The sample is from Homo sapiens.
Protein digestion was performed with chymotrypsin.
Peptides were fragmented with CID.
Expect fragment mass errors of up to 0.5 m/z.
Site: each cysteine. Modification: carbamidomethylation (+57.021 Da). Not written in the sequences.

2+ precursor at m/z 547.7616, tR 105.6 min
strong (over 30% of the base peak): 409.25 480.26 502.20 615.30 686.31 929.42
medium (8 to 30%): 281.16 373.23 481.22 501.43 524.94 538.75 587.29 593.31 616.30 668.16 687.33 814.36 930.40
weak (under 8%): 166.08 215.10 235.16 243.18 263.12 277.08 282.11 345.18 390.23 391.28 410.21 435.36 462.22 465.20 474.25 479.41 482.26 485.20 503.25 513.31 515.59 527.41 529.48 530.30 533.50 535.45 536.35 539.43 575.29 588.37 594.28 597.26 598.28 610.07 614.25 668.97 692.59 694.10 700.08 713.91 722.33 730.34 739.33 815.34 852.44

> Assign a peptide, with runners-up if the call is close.
[Gln->pyro-Glu]-QNFEIAKDF (confident)

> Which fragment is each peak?
166.08,y1 +F
281.16,y2 +D
409.25,y3 +K
480.26,y4 +A
593.31,y5 +I
722.33,y6 +E
435.36,y7 2+ +F
373.23,b3 +[Gln->pyro-Glu]-QNF
502.20,b4 +E
615.30,b5 +I
686.31,b6 +A
814.36,b7 +K
929.42,b8 +D
462.22,y4-H2O
852.44,y7-NH3
485.20,b4-NH3
597.26,b5-H2O
598.28,b5-NH3
668.16,b6-H2O
474.25,a4
587.29,a5
538.75,parent-H2O 2+
410.21,y3 M+1
481.22,y4 M+1
503.25,b4 M+1
594.28,y5 M+1
616.30,b5 M+1
668.97,b6-H2O M+1
687.33,b6 M+1
815.34,b7 M+1
930.40,b8 M+1

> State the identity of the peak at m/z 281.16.
m/z 281.16 is due to y2, that is, the last 2 residues (DF), charge 1+.